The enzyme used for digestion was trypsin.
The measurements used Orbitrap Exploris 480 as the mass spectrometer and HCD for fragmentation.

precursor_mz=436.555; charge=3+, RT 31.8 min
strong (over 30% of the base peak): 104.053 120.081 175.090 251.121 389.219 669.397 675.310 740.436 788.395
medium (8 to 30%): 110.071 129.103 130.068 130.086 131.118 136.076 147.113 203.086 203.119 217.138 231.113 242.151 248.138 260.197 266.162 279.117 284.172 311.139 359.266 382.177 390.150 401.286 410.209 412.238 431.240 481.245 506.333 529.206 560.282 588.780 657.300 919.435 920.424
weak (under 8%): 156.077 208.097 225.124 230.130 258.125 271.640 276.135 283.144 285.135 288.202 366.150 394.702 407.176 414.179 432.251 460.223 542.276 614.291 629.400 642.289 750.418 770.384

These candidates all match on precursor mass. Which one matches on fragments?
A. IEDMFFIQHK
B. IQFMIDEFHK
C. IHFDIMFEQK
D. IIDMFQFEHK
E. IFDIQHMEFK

It's B: IQFMIDEFHK.

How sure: 99%
Ions assigned:
m/z 104.053: immonium M
m/z 675.310: y5
m/z 788.395: y6
m/z 389.219: b3
m/z 251.121: int FM-CO
m/z 120.081: immonium F
m/z 242.151: b2
m/z 919.435: y7
m/z 147.113: y1
m/z 284.172: y2
m/z 110.071: immonium H
m/z 588.780: y9-H2O(2+)
m/z 560.282: y4
m/z 431.240: y3
m/z 279.117: int FM
m/z 657.300: y5-H2O
m/z 129.103: y1-H2O
m/z 130.086: y1-NH3
m/z 248.138: int QF-CO
m/z 266.162: y2-H2O
m/z 529.206: int DEFH
m/z 460.223: y7(2+)
m/z 225.124: b2-NH3
m/z 285.135: int FH
m/z 542.276: y4-H2O
m/z 770.384: y6-H2O
m/z 271.640: y4-H2O(2+)
m/z 276.135: int QF
m/z 394.702: y6(2+)
m/z 414.179: int EFH
m/z 407.176: int QFM
Another precursor seems to contribute: MAYFVLK [z=2] - b2 203.086, y2 260.197, y3 359.266, b3 366.150, y4 506.333, y5 669.397, y6 740.436